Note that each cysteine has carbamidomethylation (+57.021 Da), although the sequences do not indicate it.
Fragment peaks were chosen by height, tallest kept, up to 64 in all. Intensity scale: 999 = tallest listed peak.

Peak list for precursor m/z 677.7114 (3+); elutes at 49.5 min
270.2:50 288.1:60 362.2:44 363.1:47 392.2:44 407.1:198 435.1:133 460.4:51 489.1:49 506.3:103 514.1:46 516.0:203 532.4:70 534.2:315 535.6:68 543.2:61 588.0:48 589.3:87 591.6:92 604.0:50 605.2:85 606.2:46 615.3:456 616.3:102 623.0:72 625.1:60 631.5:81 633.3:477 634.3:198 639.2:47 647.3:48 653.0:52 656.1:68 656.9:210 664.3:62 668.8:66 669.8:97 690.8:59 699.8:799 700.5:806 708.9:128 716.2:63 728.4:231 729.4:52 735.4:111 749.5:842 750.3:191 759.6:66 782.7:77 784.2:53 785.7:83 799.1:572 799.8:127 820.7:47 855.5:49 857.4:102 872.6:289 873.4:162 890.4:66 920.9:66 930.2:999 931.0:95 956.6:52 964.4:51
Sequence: ATDFVVPGPGK[+6.0201]VEITYTPK[+6.0201]
P(correct): 99%
Modifications: a heavy SILAC label on K11 and a heavy SILAC label on K19
Matched intensity: 58%
Cleavages seen: 10 of 18
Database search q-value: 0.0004
Source protein: Isocitrate dehydrogenase [NADP] cytoplasmic (Idh1, O88844)
Taxon: Mus musculus
Stretches of unproven order: A1-T2, P7-G8, P9-K11, T15-K19
What each peak is:
270.2 50 unknown
288.1 60 b3
362.2 44 unknown
363.1 47 unknown
392.2 44 unknown
407.1 198 unknown
435.1 133 b4
460.4 51 unknown
489.1 49 unknown
506.3 103 unknown
514.1 46 unknown
516.0 203 unknown
532.4 70 unknown
534.2 315 b5
535.6 68 unknown
543.2 61 unknown
588.0 48 b12(2+)
589.3 87 unknown
591.6 92 unknown
604.0 50 unknown
605.2 85 unknown
606.2 46 unknown
615.3 456 y5
616.3 102 y5 isotope
623.0 72 y11(2+)
625.1 60 unknown
631.5 81 unknown
633.3 477 b6
634.3 198 b6 isotope
639.2 47 unknown
647.3 48 unknown
653.0 52 unknown
656.1 68 unknown
656.9 210 unknown
664.3 62 unknown
668.8 66 unknown
669.8 97 unknown
690.8 59 unknown
699.8 799 y13(2+)
700.5 806 unknown
708.9 128 b14(2+)
716.2 63 unknown
728.4 231 y6
729.4 52 y6 isotope
735.4 111 unknown
749.5 842 y14(2+)
750.3 191 unknown
759.6 66 unknown
782.7 77 unknown
784.2 53 unknown
785.7 83 unknown
799.1 572 y15(2+)
799.8 127 unknown
820.7 47 unknown
855.5 49 unknown
857.4 102 y7
872.6 289 y16(2+)
873.4 162 unknown
890.4 66 unknown
920.9 66 unknown
930.2 999 y17(2+)
931.0 95 unknown
956.6 52 y8
964.4 51 unknown

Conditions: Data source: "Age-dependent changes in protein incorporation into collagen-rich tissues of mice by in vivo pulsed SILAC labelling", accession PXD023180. This one is from Mus musculus. Sample details: treatment: pulsed SILAC heavy lysine diet. Digestion: trypsin. The technique used to fragment the peptides was CID. Fragment tolerance: 0.5 m/z.